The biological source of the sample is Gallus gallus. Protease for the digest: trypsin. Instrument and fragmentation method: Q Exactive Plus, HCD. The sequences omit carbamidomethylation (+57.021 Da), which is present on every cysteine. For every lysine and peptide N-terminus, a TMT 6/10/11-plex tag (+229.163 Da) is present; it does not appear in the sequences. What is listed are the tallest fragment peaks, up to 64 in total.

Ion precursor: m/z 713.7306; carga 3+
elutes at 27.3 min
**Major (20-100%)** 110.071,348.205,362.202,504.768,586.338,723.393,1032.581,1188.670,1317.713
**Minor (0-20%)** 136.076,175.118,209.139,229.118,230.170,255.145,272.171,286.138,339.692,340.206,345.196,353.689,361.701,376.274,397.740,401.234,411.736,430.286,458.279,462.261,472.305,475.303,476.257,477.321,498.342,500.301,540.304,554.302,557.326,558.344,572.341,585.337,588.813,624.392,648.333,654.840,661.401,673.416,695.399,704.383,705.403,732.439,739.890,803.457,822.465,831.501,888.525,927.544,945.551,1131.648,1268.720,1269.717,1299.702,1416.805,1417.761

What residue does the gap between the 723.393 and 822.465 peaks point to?
That is a gap of 99.072, so it matches valine (V) (residue mass 99.068).

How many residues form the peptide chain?
Length: 18 residues.

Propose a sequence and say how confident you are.
DLQHVEGVSGGVAYLIPR, probability 99%

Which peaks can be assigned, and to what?
110.07 is immonium H, 586.34 is b3, 362.20 is b4++, 1032.58 is y10, 504.77 is b7++, 1317.71 is y13, 723.39 is b4, 1188.67 is y12, 476.26 is b6++, 945.55 is y9, 411.74 is b5++, 272.17 is y2, 230.17 is whole tag, 732.44 is y6, 458.28 is b2, 255.15 is y2-NH3, 558.34 is a3, 345.20 is b1, 695.40 is a4, 888.53 is y8, 661.40 is y5, 1131.65 is y11, 654.84 is b11++, 175.12 is y1, 1299.70 is y13-H2O, 822.47 is b5, 498.34 is y4, 588.81 is b9-H2O++, 554.30 is b8++, 286.14 is internal VEG, 229.12 is internal VE, 136.08 is immonium Y, 739.89 is b13++, 353.69 is b4-NH3++, 557.33 is y11-H2O++, 831.50 is y7, 430.29 is a2
Probably mixed in: GNVGFVFTK/2 at m/z 713.93, with 376.27 is y1, 401.23 is b2, 477.32 is y2, 500.30 is b3, 624.39 is y3, 803.46 is b6, 927.54 is y6